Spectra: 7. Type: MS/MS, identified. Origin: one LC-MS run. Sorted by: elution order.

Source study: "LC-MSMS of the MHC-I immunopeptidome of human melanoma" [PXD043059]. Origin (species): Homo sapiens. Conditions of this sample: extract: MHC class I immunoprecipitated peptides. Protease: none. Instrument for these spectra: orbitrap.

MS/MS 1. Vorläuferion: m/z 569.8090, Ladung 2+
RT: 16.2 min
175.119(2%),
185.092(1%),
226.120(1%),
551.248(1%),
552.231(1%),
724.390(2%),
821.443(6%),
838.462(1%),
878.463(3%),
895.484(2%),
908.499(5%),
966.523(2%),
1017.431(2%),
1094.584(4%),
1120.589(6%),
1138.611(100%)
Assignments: 175.119: y1; 838.462: y7; 895.484: y8; 966.523: y9; 724.390: y6-NH3; 821.443: y7-NH3; 878.463: y8-NH3; 226.120: b3-H2O; 1138.611: precursor
Candidate sequences:
1. ATAGPPNARQR (probable)
Modifications: none; Molecular formula: C46H79N19O15; Intensity explained: 86%; Measured neutral mass: 1137.603 Da

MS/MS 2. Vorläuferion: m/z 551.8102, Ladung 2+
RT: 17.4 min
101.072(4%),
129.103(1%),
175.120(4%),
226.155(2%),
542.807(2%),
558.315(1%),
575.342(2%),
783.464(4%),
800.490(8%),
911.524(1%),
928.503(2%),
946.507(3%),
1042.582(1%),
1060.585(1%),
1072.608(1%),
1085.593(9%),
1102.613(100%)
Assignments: 175.120: y1; 575.342: y4; 800.490: y6; 928.503: b8; 558.315: y4-NH3; 783.464: y6-NH3; 911.524: y7-NH3; 542.807: precursor-H2O++; 1102.613: precursor; 101.072: imm Q
Candidate sequences:
1. SSQPKPFRR (probable)
Modifications: none; Molecular formula: C48H79N17O13; Intensity explained: 87%; Measured neutral mass: 1101.606 Da

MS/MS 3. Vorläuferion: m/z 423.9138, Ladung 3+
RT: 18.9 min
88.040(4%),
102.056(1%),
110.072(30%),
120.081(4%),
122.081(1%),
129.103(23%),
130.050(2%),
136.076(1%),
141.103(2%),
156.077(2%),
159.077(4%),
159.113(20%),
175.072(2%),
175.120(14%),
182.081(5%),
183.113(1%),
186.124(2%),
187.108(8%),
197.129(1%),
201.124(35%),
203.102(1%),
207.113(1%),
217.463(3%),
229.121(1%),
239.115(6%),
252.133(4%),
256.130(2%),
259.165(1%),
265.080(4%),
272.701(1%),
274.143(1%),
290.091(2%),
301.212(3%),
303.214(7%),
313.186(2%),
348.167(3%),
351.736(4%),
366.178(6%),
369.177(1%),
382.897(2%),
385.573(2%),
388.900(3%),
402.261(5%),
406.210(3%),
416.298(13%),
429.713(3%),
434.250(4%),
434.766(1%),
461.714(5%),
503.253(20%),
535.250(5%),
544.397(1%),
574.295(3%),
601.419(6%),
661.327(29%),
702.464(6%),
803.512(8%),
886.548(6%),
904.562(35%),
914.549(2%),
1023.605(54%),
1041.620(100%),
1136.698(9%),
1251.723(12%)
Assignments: 175.120: y1; 303.214: y2; 416.298: y3; 544.397: y4; 272.701: y4++; 601.419: y5; 301.212: y5++; 702.464: y6; 351.736: y6++; 803.512: y7; 402.261: y7++; 904.562: y8; 1041.620: y9; 385.573: y10+++; 229.121: b2; 366.178: b3; 886.548: y8-H2O; 1023.605: y9-H2O; 1136.698: y10-H2O; 348.167: b3-H2O; 88.040: a1; 201.124: a2; 159.077: internal-TG; 186.124: internal-GK; 203.102: internal-TT; 239.115: internal-HT; 110.072: imm H
Candidate sequences:
1. DIHTTTGKIKR (secure)
Modifications: none; Molecular formula: C54H96N18O17; Intensity explained: 66%; Measured neutral mass: 1268.720 Da

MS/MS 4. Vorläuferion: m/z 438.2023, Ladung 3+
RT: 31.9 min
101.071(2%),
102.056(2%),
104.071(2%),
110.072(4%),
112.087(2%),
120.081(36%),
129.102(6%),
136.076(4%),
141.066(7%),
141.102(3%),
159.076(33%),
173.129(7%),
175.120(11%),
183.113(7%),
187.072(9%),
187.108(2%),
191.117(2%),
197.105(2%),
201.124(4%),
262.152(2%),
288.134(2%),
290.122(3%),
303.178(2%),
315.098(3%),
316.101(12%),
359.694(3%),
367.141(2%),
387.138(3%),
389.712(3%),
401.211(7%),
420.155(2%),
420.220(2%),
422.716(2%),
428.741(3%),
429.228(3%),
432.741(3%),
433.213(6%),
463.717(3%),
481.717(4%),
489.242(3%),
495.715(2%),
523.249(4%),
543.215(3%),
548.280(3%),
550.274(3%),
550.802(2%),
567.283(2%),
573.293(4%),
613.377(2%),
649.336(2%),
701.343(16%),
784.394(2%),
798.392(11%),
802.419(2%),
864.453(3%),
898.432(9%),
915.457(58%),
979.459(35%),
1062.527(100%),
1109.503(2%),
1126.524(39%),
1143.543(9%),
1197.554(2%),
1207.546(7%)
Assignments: 175.120: y1; 303.178: y2; 359.694: y5++; 433.213: y6++; 979.459: y7; 1126.524: y8; 1197.554: y9; 187.072: b2; 573.293: y4-NH3; 401.211: y6-CH4SO++; 915.457: y7-CH4SO; 481.717: y7-NH3++; 1062.527: y8-CH4SO; 1109.503: y8-NH3; 159.076: a2; 101.071: imm Q; 112.087: imm R-NH3; 120.081: imm F
Candidate sequences:
1. DAFNM(+15.99)QMRQR (secure)
Modifications: oxidation on M5; Molecular formula: C52H85N19O17S2; Intensity explained: 66%; Measured neutral mass: 1311.585 Da

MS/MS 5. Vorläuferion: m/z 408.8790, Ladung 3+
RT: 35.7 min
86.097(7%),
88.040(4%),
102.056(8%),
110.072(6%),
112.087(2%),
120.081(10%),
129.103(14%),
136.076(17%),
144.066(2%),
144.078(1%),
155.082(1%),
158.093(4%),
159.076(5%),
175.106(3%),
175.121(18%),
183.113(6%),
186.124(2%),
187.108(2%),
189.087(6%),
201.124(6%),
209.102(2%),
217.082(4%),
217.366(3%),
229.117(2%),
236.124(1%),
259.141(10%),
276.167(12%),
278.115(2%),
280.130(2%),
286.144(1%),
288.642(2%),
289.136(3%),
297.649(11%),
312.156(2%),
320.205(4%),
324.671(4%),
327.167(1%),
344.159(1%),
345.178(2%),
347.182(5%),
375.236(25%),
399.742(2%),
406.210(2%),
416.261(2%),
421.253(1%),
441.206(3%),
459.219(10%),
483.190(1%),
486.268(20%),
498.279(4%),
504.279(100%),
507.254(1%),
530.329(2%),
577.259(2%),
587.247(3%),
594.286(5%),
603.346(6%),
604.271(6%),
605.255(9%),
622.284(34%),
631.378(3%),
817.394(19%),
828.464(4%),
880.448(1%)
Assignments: 175.121: y1; 276.167: y2; 375.236: y3; 504.279: y4; 603.346: y5; 880.448: y7; 217.082: b2; 345.178: b3; 459.219: b4; 622.284: b5; 158.093: y1-NH3; 259.141: y2-NH3; 486.268: y4-H2O; 327.167: b3-H2O; 441.206: b4-H2O; 604.271: b5-H2O; 605.255: b5-NH3; 88.040: a1; 189.087: a2; 594.286: a5; 183.113: internal-VT-H2O; 201.124: internal-VT; 229.117: internal-VE; 278.115: internal-NY; 406.210: internal-KNY; 507.254: internal-TKNY; 102.056: imm E; 112.087: imm R-NH3; 136.076: imm Y
Candidate sequences:
1. DTKNYVEVTR (secure)
Modifications: none; Molecular formula: C52H85N15O19; Intensity explained: 70%; Measured neutral mass: 1223.615 Da

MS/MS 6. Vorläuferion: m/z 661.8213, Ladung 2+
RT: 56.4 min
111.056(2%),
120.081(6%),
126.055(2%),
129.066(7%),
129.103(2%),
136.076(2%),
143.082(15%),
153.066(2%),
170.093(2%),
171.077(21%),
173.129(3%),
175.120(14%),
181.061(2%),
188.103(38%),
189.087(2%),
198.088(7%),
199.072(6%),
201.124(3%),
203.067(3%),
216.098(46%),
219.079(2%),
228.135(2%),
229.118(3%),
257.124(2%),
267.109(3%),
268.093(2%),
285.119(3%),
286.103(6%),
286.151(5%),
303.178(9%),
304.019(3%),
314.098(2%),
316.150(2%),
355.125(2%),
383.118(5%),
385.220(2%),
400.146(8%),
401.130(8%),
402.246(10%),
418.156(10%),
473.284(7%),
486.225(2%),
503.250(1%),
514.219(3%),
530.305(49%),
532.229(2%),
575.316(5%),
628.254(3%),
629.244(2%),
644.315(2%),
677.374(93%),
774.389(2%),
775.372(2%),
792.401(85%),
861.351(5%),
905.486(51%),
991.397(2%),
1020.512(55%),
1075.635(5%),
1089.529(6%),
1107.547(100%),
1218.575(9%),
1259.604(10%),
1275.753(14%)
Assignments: 175.120: y1; 303.178: y2; 402.246: y3; 473.284: y4; 530.305: y5; 677.374: y6; 792.401: y7; 905.486: y8; 1020.512: y9; 1107.547: y10; 216.098: b2; 418.156: b4; 286.151: y2-NH3; 385.220: y3-NH3; 774.389: y7-H2O; 775.372: y7-NH3; 1089.529: y10-H2O; 198.088: b2-H2O; 199.072: b2-NH3; 285.119: b3-H2O; 286.103: b3-NH3; 400.146: b4-H2O; 401.130: b4-NH3; 514.219: b5-NH3; 628.254: b6-H2O; 629.244: b6-NH3; 188.103: a2; 129.066: internal-GA; 171.077: internal-TS-H2O; 189.087: internal-TS; 201.124: internal-DL-CO; 203.067: internal-SD; 228.135: internal-VQ; 229.118: internal-DL; 316.150: internal-SDL; 120.081: imm F
Candidate sequences:
1. NTSDLDFGAVQR (secure)
Modifications: none; Molecular formula: C55H87N17O21; Intensity explained: 86%; Measured neutral mass: 1321.628 Da

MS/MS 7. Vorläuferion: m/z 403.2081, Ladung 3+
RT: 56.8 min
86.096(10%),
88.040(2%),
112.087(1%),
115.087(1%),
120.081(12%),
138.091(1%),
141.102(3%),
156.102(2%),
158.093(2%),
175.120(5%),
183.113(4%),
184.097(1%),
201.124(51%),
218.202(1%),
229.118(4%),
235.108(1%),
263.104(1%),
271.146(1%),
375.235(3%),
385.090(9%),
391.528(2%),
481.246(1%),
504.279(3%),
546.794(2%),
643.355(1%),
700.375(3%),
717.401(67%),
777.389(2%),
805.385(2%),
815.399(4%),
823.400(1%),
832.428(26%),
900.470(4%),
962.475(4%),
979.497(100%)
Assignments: 175.120: y1; 375.235: y3; 504.279: y4; 717.401: y6; 832.428: y7; 979.497: y8; 546.794: y9++; 229.118: b2; 158.093: y1-NH3; 643.355: y5-NH3; 700.375: y6-NH3; 815.399: y7-NH3; 962.475: y8-NH3; 481.246: y8-H2O++; 88.040: a1; 201.124: a2; 235.108: internal-FD-CO; 263.104: internal-FD; 86.096: imm L/I; 112.087: imm R-NH3; 120.081: imm F
Candidate sequences:
1. DLFDGRESLR (secure)
Modifications: none; Molecular formula: C51H82N16O18; Intensity explained: 90%; Measured neutral mass: 1206.602 Da